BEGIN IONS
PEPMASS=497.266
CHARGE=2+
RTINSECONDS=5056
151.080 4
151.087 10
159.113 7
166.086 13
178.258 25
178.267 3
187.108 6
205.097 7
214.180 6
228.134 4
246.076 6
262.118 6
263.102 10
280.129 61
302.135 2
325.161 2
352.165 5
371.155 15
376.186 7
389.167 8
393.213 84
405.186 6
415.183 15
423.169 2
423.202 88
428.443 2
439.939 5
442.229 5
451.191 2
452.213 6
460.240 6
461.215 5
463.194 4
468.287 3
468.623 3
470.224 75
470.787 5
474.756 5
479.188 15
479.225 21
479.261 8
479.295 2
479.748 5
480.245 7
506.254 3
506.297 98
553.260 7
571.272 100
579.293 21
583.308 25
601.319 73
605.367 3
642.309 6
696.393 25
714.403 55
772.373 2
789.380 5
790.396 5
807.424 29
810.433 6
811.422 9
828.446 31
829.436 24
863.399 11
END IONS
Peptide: SVSDVLLNF, 98%
Elemental formula: C45H72N10O15
Bond coverage: 6 of 8
Stretches of unproven order: S1-V2, S3-D4
Peak assignments: 159.113 (a(2)), 166.086 (y(1)), 187.108 (b(2)), 228.134 (internal LN), 262.118 (y(2)-H2O), 263.102 (y(2)-NH3), 280.129 (y(2)), 302.135 (internal VSD), 371.155 (b(4)-H2O), 376.186 (y(3)-NH3), 389.167 (b(4)), 393.213 (y(3)), 470.224 (b(5)-H2O), 506.297 (y(4)), 583.308 (b(6)-H2O), 601.319 (b(6)), 605.367 (y(5)), 696.393 (b(7)-H2O), 714.403 (b(7)), 790.396 (y(7)-NH3), 807.424 (y(7)), 810.433 (b(8)-H2O), 811.422 (b(8)-NH3), 828.446 (b(8))
Looks chimeric with: GEDLGVAFW, charge 2, m/z 497.24; its peaks: 205.097 (y(1)), 352.165 (y(2)), 415.183 (b(4)), 423.202 (y(3)), 571.272 (b(6)), 579.293 (y(5)), 642.309 (b(7)), 789.380 (b(8))

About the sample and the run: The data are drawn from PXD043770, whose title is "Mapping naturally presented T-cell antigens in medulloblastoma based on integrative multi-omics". Organism(s): Homo sapiens. Experimental condition: material: brain tumor tissue; clinical group: medulloblastoma; extract: HLA class I immunoprecipitation (W6/32). Protease treatment was omitted before the peptides were measured. Mass spectrometer Orbitrap Fusion Lumos, fragmentation CID.